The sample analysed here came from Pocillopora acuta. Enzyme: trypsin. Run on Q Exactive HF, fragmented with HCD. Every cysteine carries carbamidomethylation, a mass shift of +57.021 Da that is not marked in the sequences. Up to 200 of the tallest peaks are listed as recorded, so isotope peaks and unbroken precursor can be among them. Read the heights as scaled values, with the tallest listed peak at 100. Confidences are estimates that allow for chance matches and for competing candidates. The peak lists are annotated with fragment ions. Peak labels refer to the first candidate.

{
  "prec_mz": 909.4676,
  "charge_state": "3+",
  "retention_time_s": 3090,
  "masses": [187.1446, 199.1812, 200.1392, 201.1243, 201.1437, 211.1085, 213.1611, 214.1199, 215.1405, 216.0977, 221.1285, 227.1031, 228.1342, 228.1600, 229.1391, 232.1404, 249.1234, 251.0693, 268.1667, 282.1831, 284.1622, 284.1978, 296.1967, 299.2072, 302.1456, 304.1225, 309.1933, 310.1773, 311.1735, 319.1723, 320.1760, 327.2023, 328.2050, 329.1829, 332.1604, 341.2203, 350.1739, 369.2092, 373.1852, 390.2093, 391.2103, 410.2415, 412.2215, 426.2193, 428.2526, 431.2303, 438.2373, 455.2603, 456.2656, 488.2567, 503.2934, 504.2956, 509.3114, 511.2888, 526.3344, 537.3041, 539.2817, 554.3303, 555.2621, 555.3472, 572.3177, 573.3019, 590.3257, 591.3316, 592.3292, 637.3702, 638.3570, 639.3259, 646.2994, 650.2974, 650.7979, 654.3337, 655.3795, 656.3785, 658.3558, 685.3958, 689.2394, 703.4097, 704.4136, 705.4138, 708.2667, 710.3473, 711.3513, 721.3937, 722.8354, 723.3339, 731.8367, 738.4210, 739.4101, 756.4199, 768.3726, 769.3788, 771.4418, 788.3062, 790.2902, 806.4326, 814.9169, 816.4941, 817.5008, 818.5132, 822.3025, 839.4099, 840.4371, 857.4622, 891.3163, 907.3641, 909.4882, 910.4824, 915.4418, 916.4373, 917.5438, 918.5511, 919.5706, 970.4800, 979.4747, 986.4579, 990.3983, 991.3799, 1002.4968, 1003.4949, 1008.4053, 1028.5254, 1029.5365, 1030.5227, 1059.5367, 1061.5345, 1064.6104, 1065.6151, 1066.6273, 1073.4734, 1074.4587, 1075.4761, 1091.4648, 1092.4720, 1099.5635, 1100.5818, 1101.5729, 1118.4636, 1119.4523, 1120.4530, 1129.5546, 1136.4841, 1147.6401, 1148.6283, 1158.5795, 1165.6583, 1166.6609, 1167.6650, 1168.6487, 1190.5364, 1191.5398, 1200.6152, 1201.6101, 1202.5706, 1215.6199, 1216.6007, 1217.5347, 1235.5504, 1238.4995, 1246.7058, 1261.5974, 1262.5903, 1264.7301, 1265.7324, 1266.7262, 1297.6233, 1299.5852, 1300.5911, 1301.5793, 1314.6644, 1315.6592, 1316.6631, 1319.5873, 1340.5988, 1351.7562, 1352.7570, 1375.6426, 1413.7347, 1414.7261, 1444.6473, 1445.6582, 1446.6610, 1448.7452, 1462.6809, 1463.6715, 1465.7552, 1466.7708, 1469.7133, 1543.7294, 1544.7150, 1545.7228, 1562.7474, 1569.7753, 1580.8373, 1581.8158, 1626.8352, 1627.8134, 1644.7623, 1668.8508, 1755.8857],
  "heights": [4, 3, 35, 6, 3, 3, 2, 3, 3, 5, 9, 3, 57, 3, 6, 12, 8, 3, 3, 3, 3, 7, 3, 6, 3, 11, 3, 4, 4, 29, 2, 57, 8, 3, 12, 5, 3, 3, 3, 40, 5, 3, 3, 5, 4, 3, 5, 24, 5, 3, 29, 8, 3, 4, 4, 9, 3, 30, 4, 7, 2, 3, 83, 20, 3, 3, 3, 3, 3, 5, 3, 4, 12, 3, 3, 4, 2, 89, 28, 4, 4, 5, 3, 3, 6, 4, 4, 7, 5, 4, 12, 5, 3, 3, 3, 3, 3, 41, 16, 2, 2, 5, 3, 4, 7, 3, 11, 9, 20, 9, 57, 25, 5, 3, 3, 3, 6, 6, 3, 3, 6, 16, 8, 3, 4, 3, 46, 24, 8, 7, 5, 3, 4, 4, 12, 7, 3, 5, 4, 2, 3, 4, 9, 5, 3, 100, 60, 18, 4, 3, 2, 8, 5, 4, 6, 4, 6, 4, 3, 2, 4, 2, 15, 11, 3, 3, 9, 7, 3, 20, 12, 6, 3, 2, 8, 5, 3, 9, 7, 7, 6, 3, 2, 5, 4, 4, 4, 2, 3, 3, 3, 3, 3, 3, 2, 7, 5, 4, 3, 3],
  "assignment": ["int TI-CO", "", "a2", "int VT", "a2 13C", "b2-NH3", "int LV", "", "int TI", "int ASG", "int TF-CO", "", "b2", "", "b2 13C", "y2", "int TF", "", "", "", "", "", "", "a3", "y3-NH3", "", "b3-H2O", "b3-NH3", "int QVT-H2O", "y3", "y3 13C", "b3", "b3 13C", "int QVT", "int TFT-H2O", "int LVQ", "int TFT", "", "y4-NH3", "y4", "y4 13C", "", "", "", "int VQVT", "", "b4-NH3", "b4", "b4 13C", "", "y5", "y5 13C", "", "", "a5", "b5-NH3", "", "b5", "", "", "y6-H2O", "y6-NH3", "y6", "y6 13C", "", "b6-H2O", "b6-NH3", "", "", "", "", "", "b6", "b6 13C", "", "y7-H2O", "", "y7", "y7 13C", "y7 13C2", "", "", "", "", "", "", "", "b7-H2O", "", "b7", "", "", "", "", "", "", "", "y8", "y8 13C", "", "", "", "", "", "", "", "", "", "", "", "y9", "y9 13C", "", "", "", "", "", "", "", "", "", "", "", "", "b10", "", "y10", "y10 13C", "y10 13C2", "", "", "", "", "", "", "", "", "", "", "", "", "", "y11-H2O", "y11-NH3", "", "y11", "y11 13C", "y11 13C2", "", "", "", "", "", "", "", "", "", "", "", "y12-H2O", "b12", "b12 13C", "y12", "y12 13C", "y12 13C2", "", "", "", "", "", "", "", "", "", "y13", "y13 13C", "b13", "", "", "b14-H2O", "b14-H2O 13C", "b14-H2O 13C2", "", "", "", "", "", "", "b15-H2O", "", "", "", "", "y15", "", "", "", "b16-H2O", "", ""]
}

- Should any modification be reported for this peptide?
  None.

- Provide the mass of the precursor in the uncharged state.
  2725.381 Da, where the mass equals 3 times (m/z − 1.00728).

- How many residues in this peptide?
  Its length is 26 residues.

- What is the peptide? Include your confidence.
  NLVQVTTTDSSDNSVTFTILSLASGR
How sure: 0.99

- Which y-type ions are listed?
  y2, y3, y4, y5, y6, y7, y8, y9, y10, y11, y12, y13 and y15.

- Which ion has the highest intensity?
  The signal at m/z 1165.6583 corresponds to y11, namely the last 11 residues (TFTILSLASGR), charge 1+.

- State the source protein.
  Nucleoplasmin core domain-containing protein (pdam_00005019, A0A3M6UVH4, Pocillopora damicornis), residues 56 to 81.